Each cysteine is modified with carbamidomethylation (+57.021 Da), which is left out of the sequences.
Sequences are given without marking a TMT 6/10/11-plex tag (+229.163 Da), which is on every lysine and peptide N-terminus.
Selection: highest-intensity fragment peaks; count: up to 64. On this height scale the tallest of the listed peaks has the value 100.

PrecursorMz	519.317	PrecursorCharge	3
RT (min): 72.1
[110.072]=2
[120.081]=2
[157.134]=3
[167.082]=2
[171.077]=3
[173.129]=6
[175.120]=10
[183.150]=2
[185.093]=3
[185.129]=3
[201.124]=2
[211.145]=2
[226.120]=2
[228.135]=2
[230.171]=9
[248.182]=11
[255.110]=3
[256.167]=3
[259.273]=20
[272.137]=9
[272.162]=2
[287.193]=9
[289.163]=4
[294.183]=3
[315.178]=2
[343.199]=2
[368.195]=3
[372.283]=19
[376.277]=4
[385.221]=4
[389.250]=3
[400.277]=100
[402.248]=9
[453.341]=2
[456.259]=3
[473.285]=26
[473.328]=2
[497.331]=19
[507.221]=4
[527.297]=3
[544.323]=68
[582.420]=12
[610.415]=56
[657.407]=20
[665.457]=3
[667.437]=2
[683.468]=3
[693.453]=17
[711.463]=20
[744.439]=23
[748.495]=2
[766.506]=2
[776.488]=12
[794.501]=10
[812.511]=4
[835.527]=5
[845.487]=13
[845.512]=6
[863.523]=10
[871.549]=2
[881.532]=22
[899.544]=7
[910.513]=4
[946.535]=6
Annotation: y1 +R at 175.12, y2 +N at 289.16, y3 +L at 402.25, y4 +A at 473.29, y5 +A at 544.32, y6 +I at 657.41, y7 +S at 744.44, y8 +T at 845.49, y9 +T at 946.54, b1 +G at 287.19, b2 +I at 400.28, b3 +P at 497.33, b4 +L at 610.42, b5 +T at 711.46, b6 +T at 812.51, b7 +S at 899.54, y2-NH3 at 272.14, y3-NH3 at 385.22, y4-NH3 at 456.26, y5-NH3 at 527.30, b5-H2O at 693.45, b6-H2O at 794.50, b7-H2O at 881.53, a2 at 372.28, a4 at 582.42, a5 at 683.47, a7 at 871.55, internal-IA-CO at 157.13, internal-SI-CO at 173.13, internal-IP-CO at 183.15, internal-IA at 185.13, internal-SI at 201.12, internal-IP at 211.15, internal-LN at 228.14, internal-IAA at 256.17, internal-SIA at 272.16, internal-SIAA at 343.20, whole tag at 230.17
Top hit: GIPLTTSIAALNR
Confidence: 99%
Calculated monoisotopic mass: 1554.9296 Da | Explained intensity: 82% | Source protein: Succinate dehydrogenase iron-sulfur subunit (sdhB, P08066) | Observed mass: 1554.929 Da

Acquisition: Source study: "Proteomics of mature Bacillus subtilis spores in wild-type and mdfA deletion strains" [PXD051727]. The sample was taken from Bacillus subtilis PY79. Experimental condition: strain: PY79; material: mature spores; extract: high pH reversed-phase peptide fraction; fraction: 8. Proteins were cut into peptides with trypsin. Mass spectrometer used: Orbitrap Fusion.